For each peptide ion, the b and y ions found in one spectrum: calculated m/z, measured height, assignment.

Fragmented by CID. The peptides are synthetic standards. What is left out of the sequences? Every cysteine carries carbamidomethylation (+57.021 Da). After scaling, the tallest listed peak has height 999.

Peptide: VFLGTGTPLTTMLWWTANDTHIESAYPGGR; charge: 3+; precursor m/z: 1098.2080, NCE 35
[386.215] 30 (y4)
[518.297] 20 (b5)
[549.278] 20 (y5)
[676.366] 20 (b7)
[707.347] 20 (y7)
[744.347] 10 (y14^2)
[794.871] 20 (y15^2)
[836.390] 30 (y8)
[887.911] 40 (y16^2)
[949.474] 20 (y9)
[980.950] 20 (y17^2)
[1037.493] 20 (y18^2)
[1086.533] 270 (y10)
[1088.599] 10 (b11)
[1153.537] 20 (y20^2)
[1187.580] 10 (y11)
[1204.060] 70 (y21^2)
[1260.602] 20 (y22^2)
[1309.129] 999 (y23^2)
[1359.653] 160 (y24^2)
[1388.163] 380 (y25^2)
[1438.687] 120 (y26^2)
[1467.198] 330 (y27^2)
[1523.740] 100 (y28^2)

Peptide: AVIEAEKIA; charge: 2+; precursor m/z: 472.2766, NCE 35
[171.113] 170 (b2)
[203.139] 120 (y2)
[284.197] 180 (b3)
[331.234] 80 (y3)
[371.211] 340 (b7^2)
[387.224] 829 (y7^2)
[413.239] 709 (b4)
[427.753] 719 (b8^2)
[436.758] 50 (y8^2)
[460.277] 210 (y4)
[484.277] 60 (b5)
[531.314] 270 (y5)
[613.319] 140 (b6)
[660.356] 340 (y6)
[741.414] 999 (b7)
[773.440] 420 (y7)
[854.498] 629 (b8)

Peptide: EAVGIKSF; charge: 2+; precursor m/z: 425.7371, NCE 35
[166.086] 30 (y1)
[201.087] 40 (b2)
[253.118] 30 (y2)
[300.155] 30 (b3)
[325.697] 90 (y6^2)
[381.213] 999 (y3)
[470.261] 30 (b5)
[494.297] 30 (y4)
[551.319] 200 (y5)
[650.387] 70 (y6)

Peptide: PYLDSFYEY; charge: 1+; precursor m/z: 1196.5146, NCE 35
[374.207] 70 (b3)
[474.187] 20 (y3)
[489.234] 999 (b4)
[576.266] 120 (b5)
[708.288] 20 (y5)
[723.335] 270 (b6)
[823.314] 50 (y6)
[886.398] 360 (b7)
[936.399] 60 (y7)
[1015.441] 869 (b8)
[1099.462] 10 (y8)

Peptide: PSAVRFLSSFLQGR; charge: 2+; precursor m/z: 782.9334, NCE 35
[232.140] 27 (y2)
[256.129] 81 (b3)
[355.198] 81 (b4)
[360.199] 54 (y3)
[397.711] 27 (y7^2)
[429.745] 54 (b8^2)
[473.283] 108 (y4)
[511.299] 216 (b5)
[527.788] 54 (y9^2)
[546.795] 54 (b10^2)
[603.338] 108 (b11^2)
[605.838] 108 (y10^2)
[620.352] 216 (y5)
[655.372] 189 (y11^2)
[658.367] 135 (b6)
[667.367] 54 (b12^2)
[690.891] 216 (y12^2)
[695.878] 135 (b13^2)
[707.383] 270 (y6)
[734.407] 216 (y13^2)
[771.451] 378 (b7)
[794.416] 513 (y7)
[858.483] 108 (b8)
[907.500] 432 (y8)
[945.515] 135 (b9)
[1054.568] 999 (y9)
[1092.584] 324 (b10)
[1205.668] 405 (b11)
[1333.726] 189 (b12)
[1390.748] 297 (b13)

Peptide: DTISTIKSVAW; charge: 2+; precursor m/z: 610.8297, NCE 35
[205.097] 330 (y1)
[217.082] 40 (b2)
[276.134] 380 (y2)
[330.166] 80 (b3)
[417.198] 90 (b4)
[462.235] 100 (y4)
[502.792] 130 (y9^2)
[508.785] 80 (b10^2)
[518.246] 30 (b5)
[590.330] 350 (y5)
[631.330] 130 (b6)
[703.414] 290 (y6)
[759.425] 40 (b7)
[804.461] 210 (y7)
[846.457] 30 (b8)
[891.493] 539 (y8)
[945.525] 579 (b9)
[1004.578] 90 (y9)
[1016.562] 999 (b10)

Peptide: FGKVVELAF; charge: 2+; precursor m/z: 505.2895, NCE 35
[166.086] 290 (y1)
[237.123] 160 (y2)
[333.192] 70 (b3)
[350.207] 60 (y3)
[387.231] 80 (b7^2)
[403.245] 10 (y7^2)
[422.750] 529 (b8^2)
[431.755] 20 (y8^2)
[432.261] 50 (b4)
[479.250] 160 (y4)
[531.329] 240 (b5)
[578.318] 20 (y5)
[660.372] 160 (b6)
[677.387] 10 (y6)
[773.456] 370 (b7)
[805.482] 20 (y7)
[844.493] 999 (b8)
[862.503] 20 (y8)

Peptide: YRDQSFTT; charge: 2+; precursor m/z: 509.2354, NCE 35
[221.113] 394 (y2)
[320.172] 61 (b2)
[368.182] 91 (y3)
[399.182] 61 (b6^2)
[427.704] 121 (y7^2)
[435.199] 61 (b3)
[449.706] 999 (b7^2)
[455.214] 61 (y4)
[563.257] 151 (b4)
[650.289] 121 (b5)
[698.299] 61 (y6)
[797.358] 939 (b6)
[898.405] 696 (b7)